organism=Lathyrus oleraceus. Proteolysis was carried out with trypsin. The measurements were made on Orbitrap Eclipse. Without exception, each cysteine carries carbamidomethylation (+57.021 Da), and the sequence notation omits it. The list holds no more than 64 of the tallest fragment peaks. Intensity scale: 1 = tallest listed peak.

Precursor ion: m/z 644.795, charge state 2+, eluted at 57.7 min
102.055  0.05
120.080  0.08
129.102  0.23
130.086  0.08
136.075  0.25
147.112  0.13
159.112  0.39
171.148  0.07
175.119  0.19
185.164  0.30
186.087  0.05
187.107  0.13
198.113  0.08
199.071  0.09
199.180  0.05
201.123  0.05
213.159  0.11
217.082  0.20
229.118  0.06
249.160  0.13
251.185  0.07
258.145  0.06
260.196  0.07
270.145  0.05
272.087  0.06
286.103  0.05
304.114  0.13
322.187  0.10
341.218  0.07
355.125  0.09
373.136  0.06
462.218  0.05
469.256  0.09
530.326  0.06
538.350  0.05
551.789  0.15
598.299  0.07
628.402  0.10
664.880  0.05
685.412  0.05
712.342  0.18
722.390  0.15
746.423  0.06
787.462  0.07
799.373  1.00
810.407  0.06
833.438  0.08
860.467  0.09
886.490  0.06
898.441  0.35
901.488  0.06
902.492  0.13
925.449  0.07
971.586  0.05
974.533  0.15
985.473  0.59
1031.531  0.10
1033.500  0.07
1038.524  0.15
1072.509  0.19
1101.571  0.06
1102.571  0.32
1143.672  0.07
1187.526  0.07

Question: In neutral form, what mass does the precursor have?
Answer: Take the m/z, subtract 1.00728, multiply what remains by 2, and you get 1287.575 Da.

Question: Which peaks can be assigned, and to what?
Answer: [(175.119, "y1 +R"), (322.187, "y2 +F"), (469.256, "y3 +F"), (598.299, "y4 +E"), (712.342, "y5 +N"), (799.373, "y6 +S"), (898.441, "y7 +V"), (985.473, "y8 +S"), (1072.509, "y9 +S"), (1187.526, "y10 +N(deam)"), (217.082, "b2 +TN(deam)"), (304.114, "b3 +S"), (199.071, "b2-H2O"), (286.103, "b3-H2O"), (373.136, "b4-H2O"), (159.112, "SV-CO internal"), (187.107, "SV internal"), (102.055, "E immonium"), (120.080, "F immonium")]

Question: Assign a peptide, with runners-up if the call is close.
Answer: TN(deam)SSVSNEFFR
Assignment confidence: 0.99

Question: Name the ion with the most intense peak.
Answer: For m/z 799.373, the assignment is y6: the last 6 residues (SNEFFR), charge 1+.